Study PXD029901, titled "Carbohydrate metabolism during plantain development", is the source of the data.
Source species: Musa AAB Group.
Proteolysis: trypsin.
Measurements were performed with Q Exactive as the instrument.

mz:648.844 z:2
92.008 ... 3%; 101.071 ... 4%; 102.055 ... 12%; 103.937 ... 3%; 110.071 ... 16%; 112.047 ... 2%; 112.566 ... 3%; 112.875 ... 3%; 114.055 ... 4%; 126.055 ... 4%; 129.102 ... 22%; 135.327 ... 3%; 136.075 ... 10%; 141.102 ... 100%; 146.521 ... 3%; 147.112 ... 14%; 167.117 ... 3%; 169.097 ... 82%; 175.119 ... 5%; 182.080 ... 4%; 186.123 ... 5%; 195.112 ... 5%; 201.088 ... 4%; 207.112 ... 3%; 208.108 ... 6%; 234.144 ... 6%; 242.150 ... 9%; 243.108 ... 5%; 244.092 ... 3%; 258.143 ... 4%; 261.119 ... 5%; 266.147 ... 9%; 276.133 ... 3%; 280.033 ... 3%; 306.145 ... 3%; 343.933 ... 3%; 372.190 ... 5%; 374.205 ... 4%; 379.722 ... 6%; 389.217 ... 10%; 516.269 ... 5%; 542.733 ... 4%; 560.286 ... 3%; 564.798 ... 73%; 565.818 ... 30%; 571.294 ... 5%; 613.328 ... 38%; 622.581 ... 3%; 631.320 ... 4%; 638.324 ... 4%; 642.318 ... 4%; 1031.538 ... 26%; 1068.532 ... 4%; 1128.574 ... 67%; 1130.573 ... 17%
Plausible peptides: {"APPPSASSPTGLSK": "70%", "PAPPSASSPTGLSK": "20%"}
Observed mass: 1295.673 Da
Peak identities, assuming the first:
92.008 ... 3% n/a; 101.071 ... 4% n/a; 102.055 ... 12% n/a; 103.937 ... 3% n/a; 110.071 ... 16% n/a; 112.047 ... 2% n/a; 112.566 ... 3% n/a; 112.875 ... 3% n/a; 114.055 ... 4% n/a; 126.055 ... 4% n/a; 129.102 ... 22% y1-H2O+; 135.327 ... 3% n/a; 136.075 ... 10% n/a; 141.102 ... 100% a2+; 146.521 ... 3% n/a; 147.112 ... 14% y1+; 167.117 ... 3% internal PP-CO; 169.097 ... 82% b2+; 175.119 ... 5% n/a; 182.080 ... 4% n/a; 186.123 ... 5% n/a; 195.112 ... 5% internal PP; 201.088 ... 4% n/a; 207.112 ... 3% n/a; 208.108 ... 6% n/a; 234.144 ... 6% y2+; 242.150 ... 9% n/a; 243.108 ... 5% n/a; 244.092 ... 3% n/a; 258.143 ... 4% internal GLS; 261.119 ... 5% n/a; 266.147 ... 9% b3+; 276.133 ... 3% n/a; 280.033 ... 3% n/a; 306.145 ... 3% n/a; 343.933 ... 3% n/a; 372.190 ... 5% n/a; 374.205 ... 4% n/a; 379.722 ... 6% n/a; 389.217 ... 10% n/a; 516.269 ... 5% y11++; 542.733 ... 4% n/a; 560.286 ... 3% n/a; 564.798 ... 73% y12++; 565.818 ... 30% n/a; 571.294 ... 5% n/a; 613.328 ... 38% y13++; 622.581 ... 3% n/a; 631.320 ... 4% n/a; 638.324 ... 4% n/a; 642.318 ... 4% n/a; 1031.538 ... 26% y11+; 1068.532 ... 4% n/a; 1128.574 ... 67% y12+; 1130.573 ... 17% n/a